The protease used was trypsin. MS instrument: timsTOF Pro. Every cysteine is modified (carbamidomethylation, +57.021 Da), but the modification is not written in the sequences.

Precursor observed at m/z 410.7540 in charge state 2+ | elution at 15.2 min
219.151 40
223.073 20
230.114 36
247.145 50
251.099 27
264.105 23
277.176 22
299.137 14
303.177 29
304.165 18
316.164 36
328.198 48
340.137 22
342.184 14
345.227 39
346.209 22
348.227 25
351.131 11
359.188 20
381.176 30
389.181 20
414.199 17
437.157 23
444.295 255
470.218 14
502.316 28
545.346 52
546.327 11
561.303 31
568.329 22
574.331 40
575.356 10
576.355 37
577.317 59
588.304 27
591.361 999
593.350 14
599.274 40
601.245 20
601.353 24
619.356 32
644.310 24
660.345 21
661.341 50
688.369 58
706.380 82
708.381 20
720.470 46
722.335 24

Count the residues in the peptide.
A total of 7 residues.

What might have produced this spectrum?
TKFVVAR (95%)

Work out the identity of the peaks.
591.36 (y5), 444.30 (y4), 247.15 (internal-FV), 328.20 (y3-NH3), 574.33 (y5-NH3), 219.15 (internal-FV-CO), 345.23 (y3), 575.36 (b5)

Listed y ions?
y3, y4 and y5.

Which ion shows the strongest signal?
It is y5 at m/z 591.361: the last 5 residues (FVVAR), charge 1+.